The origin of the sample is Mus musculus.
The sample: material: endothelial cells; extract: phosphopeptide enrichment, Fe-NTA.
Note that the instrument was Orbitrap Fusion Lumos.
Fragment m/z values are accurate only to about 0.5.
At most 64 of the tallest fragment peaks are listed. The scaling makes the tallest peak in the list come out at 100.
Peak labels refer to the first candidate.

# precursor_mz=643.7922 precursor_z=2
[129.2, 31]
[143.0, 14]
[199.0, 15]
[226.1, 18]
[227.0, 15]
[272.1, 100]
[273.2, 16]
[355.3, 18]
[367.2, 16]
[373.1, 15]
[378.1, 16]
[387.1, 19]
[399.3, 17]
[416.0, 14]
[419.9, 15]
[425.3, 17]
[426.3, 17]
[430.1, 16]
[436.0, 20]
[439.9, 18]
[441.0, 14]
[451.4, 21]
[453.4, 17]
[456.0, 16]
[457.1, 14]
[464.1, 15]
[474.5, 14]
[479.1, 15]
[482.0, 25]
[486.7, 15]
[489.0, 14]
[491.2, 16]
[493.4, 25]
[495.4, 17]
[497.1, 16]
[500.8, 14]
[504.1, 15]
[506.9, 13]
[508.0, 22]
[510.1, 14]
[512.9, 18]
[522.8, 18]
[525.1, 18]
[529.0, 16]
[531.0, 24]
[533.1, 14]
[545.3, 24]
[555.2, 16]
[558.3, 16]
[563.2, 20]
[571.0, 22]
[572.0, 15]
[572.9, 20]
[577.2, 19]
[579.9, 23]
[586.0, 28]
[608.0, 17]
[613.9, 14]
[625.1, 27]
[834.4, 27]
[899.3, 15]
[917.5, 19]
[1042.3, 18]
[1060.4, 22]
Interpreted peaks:
m/z 272.1: y2 +PR
m/z 373.1: y3 +T
m/z 579.9: y10++
m/z 226.1: b2 +KP
m/z 355.3: b3 +E
m/z 426.3: b4 +A
m/z 834.4: y8-H3PO4
m/z 1060.4: y10-H3PO4
m/z 917.5: b9-H3PO4
Match: KPEAS(ph)SFSTPR, very low, 25%; or KPEASSFST(ph)PR, very low, 25%; or KPEASSFS(ph)TPR, very low, 25%; or KPEASS(ph)FSTPR, very low, 20%
These differ only in where the modification sits.
Protein match: Ribosomal L1 domain-containing protein 1 (Rsl1d1, Q8BVY0)
Protein positions: 421-431
Species: Mus musculus
Neutral mass: 1285.570 Da